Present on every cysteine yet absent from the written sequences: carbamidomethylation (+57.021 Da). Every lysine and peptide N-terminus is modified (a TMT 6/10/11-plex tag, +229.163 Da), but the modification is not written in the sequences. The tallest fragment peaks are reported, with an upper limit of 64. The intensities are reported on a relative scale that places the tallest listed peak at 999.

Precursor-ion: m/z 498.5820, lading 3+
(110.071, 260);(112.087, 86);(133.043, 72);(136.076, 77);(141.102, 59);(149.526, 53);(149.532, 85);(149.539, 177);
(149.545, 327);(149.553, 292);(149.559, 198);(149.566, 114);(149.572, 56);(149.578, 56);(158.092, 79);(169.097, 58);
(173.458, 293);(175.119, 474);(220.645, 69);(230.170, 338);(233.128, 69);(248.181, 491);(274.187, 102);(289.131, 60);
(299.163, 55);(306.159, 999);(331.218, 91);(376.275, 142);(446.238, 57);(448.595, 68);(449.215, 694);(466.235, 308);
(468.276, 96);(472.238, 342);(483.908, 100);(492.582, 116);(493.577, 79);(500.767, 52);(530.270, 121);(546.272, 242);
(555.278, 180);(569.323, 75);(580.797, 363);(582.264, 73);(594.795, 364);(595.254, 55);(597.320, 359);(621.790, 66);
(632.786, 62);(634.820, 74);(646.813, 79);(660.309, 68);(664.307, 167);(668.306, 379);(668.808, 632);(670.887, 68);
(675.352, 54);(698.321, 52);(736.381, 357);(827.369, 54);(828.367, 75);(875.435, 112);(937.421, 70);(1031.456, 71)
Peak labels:
175.12,y1
306.16,y2
698.32,y5
449.22,y7^2
582.26,y9^2
331.22,b1
468.28,b2
597.32,b3
299.16,b3^2
594.80,b8^2
660.31,b9^2
158.09,y1-NH3
289.13,y2-NH3
569.32,a3
492.58,precursor-H2O^3
110.07,imm. H
112.09,imm. R-NH3
230.17,tag ion
Rank 1: THEAQIQEMR with a sodium ion in place of a proton (+21.982 Da); the site is not settled
Match confidence: 0.90
Source protein: Myosin-9 (MYH9, P35579)

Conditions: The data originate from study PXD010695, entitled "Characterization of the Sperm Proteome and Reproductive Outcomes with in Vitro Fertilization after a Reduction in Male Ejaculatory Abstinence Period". Sample: Homo sapiens. Conditions of this sample: material: sperm from semen; clinical group: normal. Proteins were subjected to digestion with trypsin. Spectra were acquired by HCD fragmentation; the instrument was Orbitrap Fusion.